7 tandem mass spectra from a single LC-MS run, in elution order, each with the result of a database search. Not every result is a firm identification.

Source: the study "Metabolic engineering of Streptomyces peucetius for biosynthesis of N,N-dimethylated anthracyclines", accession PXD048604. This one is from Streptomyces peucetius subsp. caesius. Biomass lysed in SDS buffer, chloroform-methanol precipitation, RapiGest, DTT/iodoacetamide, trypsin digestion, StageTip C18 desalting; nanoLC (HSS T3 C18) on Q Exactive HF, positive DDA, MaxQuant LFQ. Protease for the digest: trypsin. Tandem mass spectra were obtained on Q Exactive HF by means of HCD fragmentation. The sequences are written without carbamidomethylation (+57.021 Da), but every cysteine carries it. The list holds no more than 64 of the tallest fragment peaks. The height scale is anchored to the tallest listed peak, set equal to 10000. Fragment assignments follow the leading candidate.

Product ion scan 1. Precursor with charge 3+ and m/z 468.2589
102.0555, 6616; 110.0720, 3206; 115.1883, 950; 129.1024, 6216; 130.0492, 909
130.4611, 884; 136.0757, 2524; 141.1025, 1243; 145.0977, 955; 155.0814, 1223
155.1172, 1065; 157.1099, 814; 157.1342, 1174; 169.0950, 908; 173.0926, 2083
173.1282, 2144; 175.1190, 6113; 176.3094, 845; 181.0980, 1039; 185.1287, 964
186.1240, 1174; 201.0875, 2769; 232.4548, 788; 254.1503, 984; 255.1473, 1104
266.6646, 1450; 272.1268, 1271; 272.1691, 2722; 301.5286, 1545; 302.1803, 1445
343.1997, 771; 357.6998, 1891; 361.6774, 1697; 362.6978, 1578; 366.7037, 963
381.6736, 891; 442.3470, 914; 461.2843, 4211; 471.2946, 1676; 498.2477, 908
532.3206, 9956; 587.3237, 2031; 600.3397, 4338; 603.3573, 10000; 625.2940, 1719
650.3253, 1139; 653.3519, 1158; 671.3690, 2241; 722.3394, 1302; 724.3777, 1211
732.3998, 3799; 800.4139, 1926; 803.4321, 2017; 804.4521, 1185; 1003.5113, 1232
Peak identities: y(1) 175.1190 | y(6) 800.4139 | b(2) 173.0926 | b(5) 532.3206 | b(6) 603.3573 | y(1)-H2O 157.1099 | b(2)-H2O 155.0814 | b(3)-H2O 254.1503 | a(2) 145.0977 | int TVLF 461.2843
Proposed peptide: ATVLFAPNIDWR - favoured, 70%; or something unlisted - outside chance, 30%

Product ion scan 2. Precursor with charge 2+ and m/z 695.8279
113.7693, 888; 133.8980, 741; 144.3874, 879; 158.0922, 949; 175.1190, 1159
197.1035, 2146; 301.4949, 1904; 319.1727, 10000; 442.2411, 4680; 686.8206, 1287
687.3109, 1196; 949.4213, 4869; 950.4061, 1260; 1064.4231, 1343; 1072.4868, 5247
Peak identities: y(1) 175.1190 | y(3) 319.1727 | y(9) 949.4213 | b(4) 442.2411 | b(10) 1072.4868 | y(1)-NH3 158.0922 | b(2)-NH3 197.1035 | prec-H2O²⁺ 686.8206 | prec-NH3²⁺ 687.3109
Proposed peptide: GRLDGQQAMDGSR - probable, 90%
Elemental formula: C53H91N21O21S
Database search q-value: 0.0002

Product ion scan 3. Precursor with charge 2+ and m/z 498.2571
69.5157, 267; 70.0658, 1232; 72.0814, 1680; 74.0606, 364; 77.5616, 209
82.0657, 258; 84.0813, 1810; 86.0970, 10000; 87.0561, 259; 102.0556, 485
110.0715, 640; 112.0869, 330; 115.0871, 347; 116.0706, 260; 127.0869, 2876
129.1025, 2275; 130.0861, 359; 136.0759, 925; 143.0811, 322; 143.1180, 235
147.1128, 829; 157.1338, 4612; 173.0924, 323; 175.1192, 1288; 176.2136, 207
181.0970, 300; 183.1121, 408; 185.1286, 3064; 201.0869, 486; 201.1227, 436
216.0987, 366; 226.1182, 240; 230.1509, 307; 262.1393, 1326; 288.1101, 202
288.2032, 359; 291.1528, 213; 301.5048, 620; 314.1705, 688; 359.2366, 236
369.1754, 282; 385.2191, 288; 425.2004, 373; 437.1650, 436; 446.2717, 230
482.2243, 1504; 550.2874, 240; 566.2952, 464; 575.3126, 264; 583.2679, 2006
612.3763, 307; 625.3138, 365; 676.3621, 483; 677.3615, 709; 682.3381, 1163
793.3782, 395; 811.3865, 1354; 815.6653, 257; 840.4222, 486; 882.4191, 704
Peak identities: y(1) 147.1128 | y(2) 262.1393 | y(3) 425.2004 | y(4) 482.2243 | y(5) 583.2679 | y(6) 682.3381 | y(7) 811.3865 | y(8) 882.4191 | b(2) 185.1286 | b(3) 314.1705 | y(1)-H2O 129.1025 | y(1)-NH3 130.0861 | y(7)-H2O 793.3782 | a(2) 157.1338 | int AE-CO 173.0924 | int VT-H2O 183.1121 | int AE 201.0869 | int VT 201.1227 | int TGYD 437.1650 | immonium V 72.0814 | immonium T 74.0606 | immonium K-NH3 84.0813 | immonium L/I 86.0970 | immonium E 102.0556 | immonium Y 136.0759
Proposed peptide: LAEVTGYDK - secure, 99%
Elemental formula: C44H70N10O16
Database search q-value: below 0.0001

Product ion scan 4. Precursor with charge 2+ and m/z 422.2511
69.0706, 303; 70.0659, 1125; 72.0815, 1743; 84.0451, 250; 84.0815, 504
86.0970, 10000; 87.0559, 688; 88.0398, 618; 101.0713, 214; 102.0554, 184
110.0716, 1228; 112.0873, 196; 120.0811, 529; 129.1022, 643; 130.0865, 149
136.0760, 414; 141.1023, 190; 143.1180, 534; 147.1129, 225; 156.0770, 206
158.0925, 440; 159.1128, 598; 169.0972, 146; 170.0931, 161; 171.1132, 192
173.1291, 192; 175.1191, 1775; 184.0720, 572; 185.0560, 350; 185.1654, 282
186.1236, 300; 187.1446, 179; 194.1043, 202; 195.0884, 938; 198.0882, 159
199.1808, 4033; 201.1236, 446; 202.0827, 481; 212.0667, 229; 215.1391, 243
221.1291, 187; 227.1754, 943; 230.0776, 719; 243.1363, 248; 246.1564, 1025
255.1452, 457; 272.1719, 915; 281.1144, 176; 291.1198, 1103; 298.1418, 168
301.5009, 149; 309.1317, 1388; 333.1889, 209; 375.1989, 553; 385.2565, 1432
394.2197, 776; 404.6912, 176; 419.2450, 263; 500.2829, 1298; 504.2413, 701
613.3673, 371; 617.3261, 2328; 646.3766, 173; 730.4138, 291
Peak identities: y(1) 175.1191 | y(2) 246.1564 | y(3) 375.1989 | y(4) 504.2413 | y(5) 617.3261 | y(6) 730.4138 | b(2) 227.1754 | y(1)-NH3 158.0925 | a(2) 199.1808 | int LE-CO 215.1391 | int LE 243.1363 | immonium E-H2O 84.0451 | immonium L/I 86.0970 | immonium E 102.0554 | immonium R-NH3 112.0873
Proposed peptide: IILEEAR - secure, 99%
Elemental formula: C37H66N10O12
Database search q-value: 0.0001

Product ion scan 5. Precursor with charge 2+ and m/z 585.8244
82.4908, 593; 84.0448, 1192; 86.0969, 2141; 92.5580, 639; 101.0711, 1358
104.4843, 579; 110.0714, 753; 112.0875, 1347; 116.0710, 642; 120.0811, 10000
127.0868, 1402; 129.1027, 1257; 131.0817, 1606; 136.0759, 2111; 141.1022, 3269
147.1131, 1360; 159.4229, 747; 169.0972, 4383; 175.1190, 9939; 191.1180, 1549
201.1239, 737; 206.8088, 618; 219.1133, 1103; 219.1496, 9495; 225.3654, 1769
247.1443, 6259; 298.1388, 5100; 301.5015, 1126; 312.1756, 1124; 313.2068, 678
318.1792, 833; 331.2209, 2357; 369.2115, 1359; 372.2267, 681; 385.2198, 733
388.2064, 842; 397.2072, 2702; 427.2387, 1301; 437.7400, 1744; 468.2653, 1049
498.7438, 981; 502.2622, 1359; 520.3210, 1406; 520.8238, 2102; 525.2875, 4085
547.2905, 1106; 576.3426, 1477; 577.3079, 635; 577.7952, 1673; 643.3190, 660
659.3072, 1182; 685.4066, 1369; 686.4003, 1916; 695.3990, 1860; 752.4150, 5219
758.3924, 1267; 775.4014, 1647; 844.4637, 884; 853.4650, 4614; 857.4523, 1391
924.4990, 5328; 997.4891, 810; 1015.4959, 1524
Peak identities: y(1) 175.1190 | y(2) 312.1756 | y(4) 468.2653 | y(5) 525.2875 | y(7) 695.3990 | y(8) 752.4150 | y(9) 853.4650 | y(9)²⁺ 427.2387 | y(10) 924.4990 | b(2) 247.1443 | b(3) 318.1792 | a(2) 219.1496 | prec-NH3²⁺ 577.3079 | int FA-CO 191.1180 | int FA 219.1133 | immonium L/I 86.0969 | immonium H 110.0714 | immonium R-NH3 112.0875 | immonium F 120.0811
Proposed peptide: VFATGGLGGVHR - secure, 99%
Elemental formula: C52H83N17O14
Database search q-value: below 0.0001

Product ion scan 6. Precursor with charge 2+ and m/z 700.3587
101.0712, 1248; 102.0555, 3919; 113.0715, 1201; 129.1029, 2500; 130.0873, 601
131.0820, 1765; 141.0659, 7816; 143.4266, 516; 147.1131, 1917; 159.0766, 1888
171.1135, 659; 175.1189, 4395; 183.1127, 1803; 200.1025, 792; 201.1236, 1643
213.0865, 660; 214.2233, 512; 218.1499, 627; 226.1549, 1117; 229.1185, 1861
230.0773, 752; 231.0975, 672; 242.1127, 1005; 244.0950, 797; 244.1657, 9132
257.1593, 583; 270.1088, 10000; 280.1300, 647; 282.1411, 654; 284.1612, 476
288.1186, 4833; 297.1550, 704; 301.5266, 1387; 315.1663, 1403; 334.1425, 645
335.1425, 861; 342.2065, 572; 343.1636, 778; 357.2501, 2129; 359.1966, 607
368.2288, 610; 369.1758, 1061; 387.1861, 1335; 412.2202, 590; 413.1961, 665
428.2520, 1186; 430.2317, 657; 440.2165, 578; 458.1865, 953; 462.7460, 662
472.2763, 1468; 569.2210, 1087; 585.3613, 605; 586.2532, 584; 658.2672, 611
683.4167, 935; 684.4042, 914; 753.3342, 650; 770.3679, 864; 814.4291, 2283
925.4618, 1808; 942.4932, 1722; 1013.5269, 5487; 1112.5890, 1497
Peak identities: y(1) 147.1131 | y(2) 244.1657 | y(3) 357.2501 | y(4) 472.2763 | y(5) 585.3613 | y(7) 814.4291 | y(8) 942.4932 | y(9) 1013.5269 | y(10) 1112.5890 | b(2) 159.0766 | b(3) 288.1186 | b(4) 387.1861 | y(1)-H2O 129.1029 | y(1)-NH3 130.0873 | y(2)-H2O 226.1549 | y(8)-NH3 925.4618 | y(8)-H2O²⁺ 462.7460 | b(2)-H2O 141.0659 | b(3)-H2O 270.1088 | b(4)-H2O 369.1758 | b(5)-H2O 440.2165 | a(2) 131.0820 | int VA 171.1135 | int AQ 200.1025 | int EV-CO 201.1236 | int TE-H2O 213.0865 | int EV 229.1185 | int DN 230.0773 | int TE 231.0975 | int QD 244.0950 | int DNI 343.1636 | int DNID 458.1865 | immonium Q 101.0712 | immonium E 102.0555
Proposed peptide: GTEVAQDNIDLPK - secure, 99%
Elemental formula: C59H98N16O23
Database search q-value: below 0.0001

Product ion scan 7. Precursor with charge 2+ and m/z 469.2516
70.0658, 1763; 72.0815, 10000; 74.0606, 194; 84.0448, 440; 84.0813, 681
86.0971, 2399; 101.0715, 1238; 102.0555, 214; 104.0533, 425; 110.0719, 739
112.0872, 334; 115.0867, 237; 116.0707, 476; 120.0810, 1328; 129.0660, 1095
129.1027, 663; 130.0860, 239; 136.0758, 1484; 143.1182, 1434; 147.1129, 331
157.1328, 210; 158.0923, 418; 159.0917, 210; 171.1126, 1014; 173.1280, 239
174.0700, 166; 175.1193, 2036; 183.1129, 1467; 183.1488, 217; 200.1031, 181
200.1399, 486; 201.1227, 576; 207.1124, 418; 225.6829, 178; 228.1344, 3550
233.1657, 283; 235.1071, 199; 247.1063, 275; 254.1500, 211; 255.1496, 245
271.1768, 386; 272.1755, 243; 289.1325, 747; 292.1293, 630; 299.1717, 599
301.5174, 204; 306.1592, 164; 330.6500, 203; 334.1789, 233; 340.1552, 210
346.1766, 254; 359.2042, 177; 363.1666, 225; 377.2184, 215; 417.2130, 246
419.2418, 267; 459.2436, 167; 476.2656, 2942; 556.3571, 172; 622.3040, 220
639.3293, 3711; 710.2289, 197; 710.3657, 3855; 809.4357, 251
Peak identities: y(1) 175.1193 | y(2) 306.1592 | y(3) 419.2418 | y(4) 476.2656 | y(5) 639.3293 | y(6) 710.3657 | y(7) 809.4357 | b(2) 129.0660 | b(3) 228.1344 | b(4) 299.1717 | y(1)-NH3 158.0923 | y(2)-NH3 289.1325 | y(4)-NH3 459.2436 | y(5)-NH3 622.3040 | a(2) 101.0715 | a(3) 200.1399 | a(4) 271.1768 | int AV-CO 143.1182 | int AV 171.1126 | int AY-CO 207.1124 | int AY 235.1071 | int AYG 292.1293 | int VAY 334.1789 | immonium V 72.0815 | immonium L/I 86.0971 | immonium M 104.0533 | immonium R-NH3 112.0872 | immonium Y 136.0758
Proposed peptide: GAVAYGLMR - secure, 99%
Elemental formula: C41H68N12O11S
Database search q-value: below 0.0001